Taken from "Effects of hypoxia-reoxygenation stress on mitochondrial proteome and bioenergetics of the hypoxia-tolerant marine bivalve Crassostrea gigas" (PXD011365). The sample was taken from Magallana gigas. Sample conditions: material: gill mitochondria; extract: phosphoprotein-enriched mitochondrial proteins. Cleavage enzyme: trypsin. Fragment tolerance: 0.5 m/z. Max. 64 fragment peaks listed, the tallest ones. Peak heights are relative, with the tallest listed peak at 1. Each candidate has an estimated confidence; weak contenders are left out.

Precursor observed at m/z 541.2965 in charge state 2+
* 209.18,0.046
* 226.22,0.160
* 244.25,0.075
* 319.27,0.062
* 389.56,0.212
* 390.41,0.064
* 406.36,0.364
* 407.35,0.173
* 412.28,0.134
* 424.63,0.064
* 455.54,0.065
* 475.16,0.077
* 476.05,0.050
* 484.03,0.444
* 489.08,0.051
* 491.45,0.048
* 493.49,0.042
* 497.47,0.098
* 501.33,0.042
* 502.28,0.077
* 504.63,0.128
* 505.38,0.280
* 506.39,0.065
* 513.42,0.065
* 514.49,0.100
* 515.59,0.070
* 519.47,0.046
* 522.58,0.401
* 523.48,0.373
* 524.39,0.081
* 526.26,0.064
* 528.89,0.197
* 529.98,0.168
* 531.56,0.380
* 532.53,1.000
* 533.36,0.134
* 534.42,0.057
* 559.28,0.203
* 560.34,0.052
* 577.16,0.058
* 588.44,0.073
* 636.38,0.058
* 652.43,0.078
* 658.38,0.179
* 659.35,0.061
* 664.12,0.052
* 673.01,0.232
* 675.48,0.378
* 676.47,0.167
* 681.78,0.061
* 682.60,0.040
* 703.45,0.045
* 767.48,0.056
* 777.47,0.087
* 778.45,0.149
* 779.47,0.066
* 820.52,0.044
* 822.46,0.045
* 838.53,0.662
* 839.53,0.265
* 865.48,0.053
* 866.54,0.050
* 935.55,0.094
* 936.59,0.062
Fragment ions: y4 at 501.33; y5 at 588.44; y6 at 675.48; y7 at 838.53; y8++ at 484.03; b2 at 244.25; b7 at 822.46; b8 at 935.55; y6-NH3 at 658.38; y7-H2O at 820.52; b2-H2O at 226.22; parent-H2O++ at 532.53; y6-NH3 iso1 at 659.35; y6 iso1 at 676.47; y7 iso1 at 839.53; b8 iso1 at 936.59
Match: DKYSSQLIK
Match confidence: 99%
Could also be: n/a
Monoisotopic mass: 1080.5815 Da | Precursor mass error: -2.8 ppm | Share of listed intensity explained: 40% | Bond coverage: 7 of 8 | Order taken from the database: Q6-L7